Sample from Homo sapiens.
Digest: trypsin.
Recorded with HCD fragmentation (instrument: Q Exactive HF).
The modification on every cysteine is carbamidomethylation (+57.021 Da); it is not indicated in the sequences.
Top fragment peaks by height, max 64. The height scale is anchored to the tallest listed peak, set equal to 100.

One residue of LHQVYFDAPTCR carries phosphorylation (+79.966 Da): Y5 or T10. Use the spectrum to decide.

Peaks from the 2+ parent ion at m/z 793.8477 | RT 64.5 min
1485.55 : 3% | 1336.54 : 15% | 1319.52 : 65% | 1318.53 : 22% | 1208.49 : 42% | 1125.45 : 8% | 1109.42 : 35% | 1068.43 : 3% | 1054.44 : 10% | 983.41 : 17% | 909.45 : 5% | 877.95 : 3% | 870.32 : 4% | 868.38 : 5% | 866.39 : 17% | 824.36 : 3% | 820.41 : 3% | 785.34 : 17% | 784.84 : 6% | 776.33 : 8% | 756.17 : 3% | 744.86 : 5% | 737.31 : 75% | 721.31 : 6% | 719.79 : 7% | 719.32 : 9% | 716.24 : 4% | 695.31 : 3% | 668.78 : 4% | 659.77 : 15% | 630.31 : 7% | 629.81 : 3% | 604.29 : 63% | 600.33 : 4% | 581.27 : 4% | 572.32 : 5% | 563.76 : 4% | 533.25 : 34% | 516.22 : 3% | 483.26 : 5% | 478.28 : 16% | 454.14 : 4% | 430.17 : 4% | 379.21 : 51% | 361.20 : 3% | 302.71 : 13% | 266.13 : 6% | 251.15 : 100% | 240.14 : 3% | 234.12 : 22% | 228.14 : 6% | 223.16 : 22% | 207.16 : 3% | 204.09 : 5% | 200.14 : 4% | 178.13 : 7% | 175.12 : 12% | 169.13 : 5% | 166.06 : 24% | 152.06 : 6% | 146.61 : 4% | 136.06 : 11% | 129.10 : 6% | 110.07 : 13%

Site assignment: Y5 (LHQVY(ph)FDAPTCR). Agreement with y4 at 533.25, y5 at 604.29 and y7 at 866.39 is found for Y5 but not for T10.

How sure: firm
Marked peaks: immonium H = 110.07; y1 = 175.12; QV-CO internal = 200.14; a2 = 223.16; QV internal = 228.14; b2 = 251.15; HQ internal = 266.13; b3-H2O = 361.20; b3 = 379.21; APTC internal = 430.17; b4 = 478.28; y4-NH3 = 516.22; y4 = 533.25; y5 = 604.29; y10-H2O²⁺ = 659.77; y10²⁺ = 668.78; y6 = 719.32; b5 = 721.31; y11²⁺ = 737.31; parent-H3PO4²⁺ = 744.86; parent-H2O²⁺ = 784.84; parent-NH3²⁺ = 785.34; y7 = 866.39; b6 = 868.38; b7 = 983.41; b8 = 1054.44; y8 = 1109.42; y9 = 1208.49; y10-H2O = 1318.53; y10-NH3 = 1319.52; y10 = 1336.54